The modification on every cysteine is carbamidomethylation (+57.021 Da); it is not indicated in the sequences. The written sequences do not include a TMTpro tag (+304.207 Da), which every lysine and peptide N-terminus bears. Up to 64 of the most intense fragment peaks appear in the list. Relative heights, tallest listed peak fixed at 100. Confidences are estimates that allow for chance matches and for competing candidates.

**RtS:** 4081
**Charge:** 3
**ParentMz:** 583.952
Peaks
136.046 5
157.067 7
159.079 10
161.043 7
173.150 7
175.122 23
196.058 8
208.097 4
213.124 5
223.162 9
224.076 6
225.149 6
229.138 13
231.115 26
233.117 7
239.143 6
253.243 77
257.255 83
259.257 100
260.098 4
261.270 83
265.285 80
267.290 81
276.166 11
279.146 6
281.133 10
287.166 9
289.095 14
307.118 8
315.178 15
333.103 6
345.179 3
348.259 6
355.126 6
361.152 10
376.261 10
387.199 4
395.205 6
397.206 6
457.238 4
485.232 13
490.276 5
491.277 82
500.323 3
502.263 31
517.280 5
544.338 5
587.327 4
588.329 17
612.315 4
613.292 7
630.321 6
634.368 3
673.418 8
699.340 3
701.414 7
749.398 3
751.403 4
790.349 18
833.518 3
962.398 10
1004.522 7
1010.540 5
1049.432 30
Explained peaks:
y2 276.166
a1 348.259
y3-H2O 387.199
y4-NH3 485.232
b2 491.277
y4 502.263
b3 588.329
y5-H2O 612.315
y5-NH3 613.292
y5 630.321
a4 673.418
b4 701.414
y6 790.349
y8 962.398
y9 1049.432
Likeliest peptide: ADPLSGDCQPETR, 0.99
PTMs: only the fixed ones | Molecular formula: C65[13C]7H117N19[15N]2O27S | Intensity explained: 24% | Bonds covered: 8 of 12 | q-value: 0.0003 | Measured neutral mass: 1748.834 Da

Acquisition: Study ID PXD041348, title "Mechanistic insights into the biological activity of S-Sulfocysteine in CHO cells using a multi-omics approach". Species: Cricetulus griseus. Recorded for this sample: run type: fraction series; strain: CHO-K1 GS; material: cells; extract: tryptic peptides, high pH reversed-phase fraction; fraction: fraction 1. Proteins were subjected to digestion with trypsin. Spectra were acquired on timsTOF Pro.